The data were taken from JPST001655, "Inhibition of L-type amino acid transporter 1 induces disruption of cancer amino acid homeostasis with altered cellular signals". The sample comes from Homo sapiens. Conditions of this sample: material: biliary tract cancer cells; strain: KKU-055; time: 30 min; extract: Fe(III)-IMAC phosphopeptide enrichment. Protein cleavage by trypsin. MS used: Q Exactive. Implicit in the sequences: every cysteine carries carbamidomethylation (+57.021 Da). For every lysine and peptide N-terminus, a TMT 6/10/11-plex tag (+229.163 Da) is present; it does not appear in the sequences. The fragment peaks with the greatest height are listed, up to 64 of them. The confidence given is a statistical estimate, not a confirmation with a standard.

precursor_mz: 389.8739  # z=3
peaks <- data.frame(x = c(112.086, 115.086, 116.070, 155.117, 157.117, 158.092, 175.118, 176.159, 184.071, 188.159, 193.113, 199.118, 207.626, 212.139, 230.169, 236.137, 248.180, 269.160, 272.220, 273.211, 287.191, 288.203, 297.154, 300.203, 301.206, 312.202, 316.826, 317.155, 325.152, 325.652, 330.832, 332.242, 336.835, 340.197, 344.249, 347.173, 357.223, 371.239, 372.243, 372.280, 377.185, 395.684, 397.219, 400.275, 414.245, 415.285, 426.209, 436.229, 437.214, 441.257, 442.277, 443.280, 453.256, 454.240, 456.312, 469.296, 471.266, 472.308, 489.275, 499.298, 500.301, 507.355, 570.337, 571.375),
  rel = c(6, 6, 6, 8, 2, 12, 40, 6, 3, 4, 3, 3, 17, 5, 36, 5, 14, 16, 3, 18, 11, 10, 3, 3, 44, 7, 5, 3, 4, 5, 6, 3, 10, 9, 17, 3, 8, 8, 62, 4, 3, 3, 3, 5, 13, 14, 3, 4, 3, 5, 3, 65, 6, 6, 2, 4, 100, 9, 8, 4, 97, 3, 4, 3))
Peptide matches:
* AAAGVGGS[Phospho]LR | confident, 99%
Molecular formula: C43[13C]4H84N14[15N]O17P | Intensity explained: 72% | Bond coverage: 6 of 9 | From protein: Leucine zipper putative tumor suppressor 2 (LZTS2, Q9BRK4) | Protein's organism: Homo sapiens | Measured neutral mass: 1166.600 Da
Peak annotations:
112.086 → Imm-R-17
158.092 → y1-17
175.118 → y1
207.626 → y4-98(2+)
230.169 → cleaved tag
236.137 → y5-98(2+)
273.211 → a1
288.203 → y2
301.206 → b1
325.652 → y6-18(2+)
344.249 → a2
357.223 → y3-98
372.243 → b2
414.245 → y4-98
415.285 → a3
443.280 → b3
471.266 → y5-98
472.308 → a4
500.301 → b4
570.337 → y6-98